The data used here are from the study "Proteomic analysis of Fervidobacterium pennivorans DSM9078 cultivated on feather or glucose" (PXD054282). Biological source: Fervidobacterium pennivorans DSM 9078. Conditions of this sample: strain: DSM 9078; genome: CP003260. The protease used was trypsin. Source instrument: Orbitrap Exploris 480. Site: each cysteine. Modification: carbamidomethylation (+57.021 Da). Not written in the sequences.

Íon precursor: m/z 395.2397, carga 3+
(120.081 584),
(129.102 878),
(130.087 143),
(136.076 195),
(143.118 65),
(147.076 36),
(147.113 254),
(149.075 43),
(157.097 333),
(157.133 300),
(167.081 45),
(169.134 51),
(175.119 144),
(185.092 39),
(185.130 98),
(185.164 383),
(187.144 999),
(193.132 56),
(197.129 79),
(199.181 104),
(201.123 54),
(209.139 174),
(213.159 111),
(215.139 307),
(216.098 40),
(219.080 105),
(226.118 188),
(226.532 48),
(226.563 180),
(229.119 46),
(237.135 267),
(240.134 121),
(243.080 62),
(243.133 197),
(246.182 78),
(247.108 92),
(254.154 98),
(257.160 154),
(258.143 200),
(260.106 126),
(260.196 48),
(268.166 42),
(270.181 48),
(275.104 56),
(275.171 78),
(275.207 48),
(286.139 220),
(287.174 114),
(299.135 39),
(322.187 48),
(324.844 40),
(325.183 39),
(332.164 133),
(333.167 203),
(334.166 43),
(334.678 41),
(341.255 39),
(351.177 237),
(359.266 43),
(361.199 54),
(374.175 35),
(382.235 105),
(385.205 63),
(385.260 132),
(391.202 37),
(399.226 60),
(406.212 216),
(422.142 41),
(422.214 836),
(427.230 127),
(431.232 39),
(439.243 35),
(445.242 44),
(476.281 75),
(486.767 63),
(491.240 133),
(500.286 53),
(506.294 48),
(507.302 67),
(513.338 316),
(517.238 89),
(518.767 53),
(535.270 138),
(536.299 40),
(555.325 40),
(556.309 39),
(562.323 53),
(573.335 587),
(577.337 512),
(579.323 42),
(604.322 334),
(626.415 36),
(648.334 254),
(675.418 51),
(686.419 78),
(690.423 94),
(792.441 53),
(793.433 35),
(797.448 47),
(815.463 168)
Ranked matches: {"IVGVEIPSNKK": "99%"}
Modified residues: none
Formula: C53H94N14O16
Theoretical neutral mass: 1182.6972 Da
Cleavages seen: 8 of 10
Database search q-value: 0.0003
From protein: Small ribosomal subunit protein uS13 (rpsM, H9UD72)
Position in protein: 4-14
Taxon: Fervidobacterium pennivorans
Order not fixed by the main ion series: I1-V2, S8-N9
Peaks accounted for: 129.102: y1-H2O, 130.087: y1-NH3, 147.113: y1, 185.164: a2, 213.159: b2, 270.181: b3, 275.207: y2, 287.174: y5^2, 399.226: y7-H2O^2, 476.281: y4, 555.325: y5-H2O, 556.309: y5-NH3, 573.335: y5, 686.419: y6, 690.423: b7-H2O, 797.448: y7-H2O, 815.463: y7